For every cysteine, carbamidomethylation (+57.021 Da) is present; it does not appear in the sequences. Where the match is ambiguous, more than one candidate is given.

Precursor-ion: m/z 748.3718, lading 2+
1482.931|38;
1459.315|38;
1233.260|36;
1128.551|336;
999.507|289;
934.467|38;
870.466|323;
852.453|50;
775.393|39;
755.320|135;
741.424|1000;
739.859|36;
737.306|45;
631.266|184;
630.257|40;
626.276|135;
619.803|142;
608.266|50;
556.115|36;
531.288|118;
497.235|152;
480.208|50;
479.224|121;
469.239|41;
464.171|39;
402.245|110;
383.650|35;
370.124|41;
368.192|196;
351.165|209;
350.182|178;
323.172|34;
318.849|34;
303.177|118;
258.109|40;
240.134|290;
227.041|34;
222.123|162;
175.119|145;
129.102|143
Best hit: [-17.0265]-QKQEEEPLEVQR [0.99]
PTMs: cyclisation to pyroglutamate on the N-terminus | Error: -1.6 ppm | Share of listed intensity explained: 85%
Explained peaks: 175.119: y1; 222.123: b2-H2O; 240.134: b2; 258.109: int(QE); 303.177: y2; 350.182: b3-H2O; 351.165: b3-NH3; 368.192: b3; 402.245: y3; 469.239: a4; 479.224: b4-H2O; 480.208: b4-NH3; 497.235: b4; 531.288: y4; 608.266: b5-H2O; 619.803: y10-H2O(2+); 626.276: b5; 737.306: b6-H2O; 739.859: prec-NH3(2+); 741.424: y6; 755.320: b6; 852.453: y7-H2O; 870.466: y7; 999.507: y8; 1128.551: y9

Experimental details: Species: Glycine max. Sample details: material: seed (soy ingredient); extract: Tris-HCl urea DTT PVPP buffer, tryptic digest. Enzyme used for proteolysis: trypsin. Instrument: Q Exactive (fragmentation by HCD).